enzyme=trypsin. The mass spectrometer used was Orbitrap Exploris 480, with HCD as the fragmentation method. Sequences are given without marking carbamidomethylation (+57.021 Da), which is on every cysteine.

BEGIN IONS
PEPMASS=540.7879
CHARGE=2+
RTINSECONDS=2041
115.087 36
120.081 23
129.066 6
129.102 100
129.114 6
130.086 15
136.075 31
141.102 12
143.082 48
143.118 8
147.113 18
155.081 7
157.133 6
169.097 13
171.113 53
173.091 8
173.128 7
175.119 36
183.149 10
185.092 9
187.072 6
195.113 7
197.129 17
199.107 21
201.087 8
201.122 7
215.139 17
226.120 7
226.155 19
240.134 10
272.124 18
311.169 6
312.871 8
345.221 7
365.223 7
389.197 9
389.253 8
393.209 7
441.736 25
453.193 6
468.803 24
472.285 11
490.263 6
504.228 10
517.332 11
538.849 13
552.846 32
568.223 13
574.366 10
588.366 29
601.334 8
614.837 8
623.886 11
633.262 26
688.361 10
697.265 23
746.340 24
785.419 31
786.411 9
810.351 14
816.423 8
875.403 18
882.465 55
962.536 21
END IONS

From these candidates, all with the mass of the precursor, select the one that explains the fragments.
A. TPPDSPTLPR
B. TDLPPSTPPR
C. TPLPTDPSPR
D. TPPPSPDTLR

D: TPPPSPDTLR. Compare the matched b and y ions: 7 for A, 2 for B, 5 for C and 10 for D.

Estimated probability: 0.99
Interpreted peaks: 882.47 -> y8, 171.11 -> a2, 175.12 -> y1, 785.42 -> y7, 441.74 -> y8(2+), 199.11 -> b2, 688.36 -> y6, 389.25 -> y3, 601.33 -> y5, 393.21 -> b4, 129.11 -> imm(R), 490.26 -> y9(2+)
Apparently also in the isolation window: AAEIEDM[Oxidation]MR [z=2] - 143.08 -> b2, 272.12 -> b3, 453.19 -> y3, 568.22 -> y4, 697.27 -> y5, 810.35 -> y6